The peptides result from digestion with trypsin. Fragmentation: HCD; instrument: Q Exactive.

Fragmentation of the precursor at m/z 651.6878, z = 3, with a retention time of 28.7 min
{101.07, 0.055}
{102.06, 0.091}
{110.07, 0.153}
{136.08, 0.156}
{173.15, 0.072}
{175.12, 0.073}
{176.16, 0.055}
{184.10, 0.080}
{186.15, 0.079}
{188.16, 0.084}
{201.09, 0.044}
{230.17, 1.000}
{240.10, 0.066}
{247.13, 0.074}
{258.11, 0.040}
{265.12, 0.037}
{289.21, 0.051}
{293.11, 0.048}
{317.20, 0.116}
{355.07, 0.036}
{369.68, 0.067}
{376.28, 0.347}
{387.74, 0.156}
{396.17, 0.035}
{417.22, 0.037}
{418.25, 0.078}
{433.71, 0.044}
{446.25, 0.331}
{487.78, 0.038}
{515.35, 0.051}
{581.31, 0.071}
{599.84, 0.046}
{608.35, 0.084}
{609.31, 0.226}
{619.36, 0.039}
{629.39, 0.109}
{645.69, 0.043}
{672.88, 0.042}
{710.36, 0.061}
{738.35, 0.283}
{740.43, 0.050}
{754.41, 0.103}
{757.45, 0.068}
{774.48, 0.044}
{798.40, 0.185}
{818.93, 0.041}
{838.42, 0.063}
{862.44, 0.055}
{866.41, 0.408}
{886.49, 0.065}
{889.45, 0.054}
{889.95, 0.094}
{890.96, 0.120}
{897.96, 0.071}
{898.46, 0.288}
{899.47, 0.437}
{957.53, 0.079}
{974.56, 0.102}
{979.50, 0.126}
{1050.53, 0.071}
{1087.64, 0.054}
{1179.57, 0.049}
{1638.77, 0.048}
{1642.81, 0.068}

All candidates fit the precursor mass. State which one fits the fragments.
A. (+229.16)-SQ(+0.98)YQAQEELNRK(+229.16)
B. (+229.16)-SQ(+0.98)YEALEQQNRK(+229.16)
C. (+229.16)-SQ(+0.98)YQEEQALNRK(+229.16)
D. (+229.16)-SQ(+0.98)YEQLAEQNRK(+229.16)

It's D: (+229.16)-SQ(+0.98)YEQLAEQNRK(+229.16).

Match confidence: 0.99
What each peak is: tag ion = 230.17; b5 = 866.41; y1 = 376.28; b2 = 446.25; b4 = 738.35; b3 = 609.31; y4++ = 387.74; imm Y = 136.08; b6 = 979.50; b1 = 317.20; y3-NH3 = 629.39; y10++ = 754.41; y6 = 974.56; imm E = 102.06; y8++ = 608.35; y6-NH3 = 957.53; a2 = 418.25; b7 = 1050.53; a3 = 581.31; y4-NH3 = 757.45; internal EQ-H2O = 240.10; y5-NH3 = 886.49; a5 = 838.42; a4 = 710.36; imm Q = 101.07; y7 = 1087.64; a1 = 289.21; y2-NH3 = 515.35; b8 = 1179.57; internal Q(+0.98)Y = 293.11; y8-NH3++ = 599.84; internal AE = 201.09; y4 = 774.48; parent-H2O+++ = 645.69; y9++ = 672.88; y11++ = 818.93; internal EQ = 258.11; y6++ = 487.78; internal Q(+0.98)Y-CO = 265.12